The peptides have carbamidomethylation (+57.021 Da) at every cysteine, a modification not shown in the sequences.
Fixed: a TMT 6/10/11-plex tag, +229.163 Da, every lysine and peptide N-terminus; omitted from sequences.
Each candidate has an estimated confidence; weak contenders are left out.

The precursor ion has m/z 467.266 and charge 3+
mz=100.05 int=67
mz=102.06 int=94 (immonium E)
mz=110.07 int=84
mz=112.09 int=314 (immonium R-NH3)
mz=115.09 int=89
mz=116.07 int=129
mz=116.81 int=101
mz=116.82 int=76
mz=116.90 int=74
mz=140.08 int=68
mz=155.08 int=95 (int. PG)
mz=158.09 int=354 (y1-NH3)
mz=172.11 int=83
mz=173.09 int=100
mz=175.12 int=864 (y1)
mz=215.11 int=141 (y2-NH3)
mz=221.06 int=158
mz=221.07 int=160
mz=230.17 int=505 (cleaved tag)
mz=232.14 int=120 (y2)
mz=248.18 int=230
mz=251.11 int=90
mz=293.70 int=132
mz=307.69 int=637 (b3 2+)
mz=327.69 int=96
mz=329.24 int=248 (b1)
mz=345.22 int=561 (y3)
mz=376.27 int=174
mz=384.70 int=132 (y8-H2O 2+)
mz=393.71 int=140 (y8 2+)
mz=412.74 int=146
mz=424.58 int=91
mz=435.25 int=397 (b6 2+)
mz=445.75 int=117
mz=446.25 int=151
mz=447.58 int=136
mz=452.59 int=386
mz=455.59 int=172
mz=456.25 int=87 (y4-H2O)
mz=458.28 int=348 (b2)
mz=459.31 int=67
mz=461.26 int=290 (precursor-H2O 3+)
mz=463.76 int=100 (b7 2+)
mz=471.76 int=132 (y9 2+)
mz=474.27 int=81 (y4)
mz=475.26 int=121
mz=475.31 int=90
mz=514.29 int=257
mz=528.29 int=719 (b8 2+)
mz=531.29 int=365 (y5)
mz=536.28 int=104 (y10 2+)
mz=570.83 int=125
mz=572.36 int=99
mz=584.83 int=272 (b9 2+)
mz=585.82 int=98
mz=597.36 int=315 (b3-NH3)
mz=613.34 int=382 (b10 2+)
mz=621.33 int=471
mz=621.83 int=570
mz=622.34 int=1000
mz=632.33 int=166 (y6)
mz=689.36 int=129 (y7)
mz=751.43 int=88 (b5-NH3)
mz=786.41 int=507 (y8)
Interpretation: VERPGTGELGR
Est. probability: 99%
Theoretical neutral mass: 1398.7782 Da
Matched intensity: 59%
Bonds covered: 10 of 10
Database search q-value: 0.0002
Protein: CoA transferase (DQK91_08025, A0A6P1ZKA2)
Position in protein: 37-47
Protein's organism: Oceanidesulfovibrio marinus
Observed mass: 1398.776 Da
Residues whose order the peaks leave open: none

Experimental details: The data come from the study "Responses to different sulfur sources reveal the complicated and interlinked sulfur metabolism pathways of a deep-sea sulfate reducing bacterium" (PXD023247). Organism of origin: Oceanidesulfovibrio marinus. Experimental condition: run type: fraction series; strain: CS1; material: cells. Enzymatic digestion was performed using trypsin. Precursors were fragmented using HCD; instrument: Q Exactive Plus.